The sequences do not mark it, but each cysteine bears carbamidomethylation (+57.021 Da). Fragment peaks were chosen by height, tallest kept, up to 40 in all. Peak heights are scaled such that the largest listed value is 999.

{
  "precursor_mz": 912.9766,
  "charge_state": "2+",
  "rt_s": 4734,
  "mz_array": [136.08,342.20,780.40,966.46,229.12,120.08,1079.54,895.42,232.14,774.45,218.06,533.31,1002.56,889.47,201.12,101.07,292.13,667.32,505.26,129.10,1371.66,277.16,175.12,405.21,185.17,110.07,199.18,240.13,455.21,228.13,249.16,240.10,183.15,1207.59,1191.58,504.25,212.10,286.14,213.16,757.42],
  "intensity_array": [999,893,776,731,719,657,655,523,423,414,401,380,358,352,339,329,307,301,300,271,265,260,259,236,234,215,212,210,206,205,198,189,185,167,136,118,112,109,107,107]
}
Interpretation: IDILYQLADLYNASGR
How sure: 0.98
Theoretical neutral mass: 1823.9418 Da; Precursor error: -1.7 ppm; Explained intensity: 62%; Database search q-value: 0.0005; From protein: Electrogenic aspartate/glutamate antiporter SLC25A12, mitochondrial (Slc25a12, Q8BH59); Residues: 268-283; Specificity: one end was not made by the enzyme; Order not fixed by the main ion series: I1-D2, L4-Y5, N12-S14
Marked peaks:
imm Q 101.07
imm Y 136.08
y1 175.12
a2 201.12
b2 229.12
y2 232.14
internal LY-CO 249.16
internal LY 277.16
internal YQ 292.13
b3 342.20
internal LYQ 405.21
y5 504.25
internal DILY 505.26
y6 667.32
y7 780.40
y8 895.42
y9 966.46
y10 1079.54
y11 1207.59

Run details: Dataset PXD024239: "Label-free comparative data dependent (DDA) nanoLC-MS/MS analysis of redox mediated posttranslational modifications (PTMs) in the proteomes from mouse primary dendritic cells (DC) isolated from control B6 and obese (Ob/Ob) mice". Sampled organism(s): Mus musculus. Protein cleavage by trypsin. MS instrument: Q Exactive HF.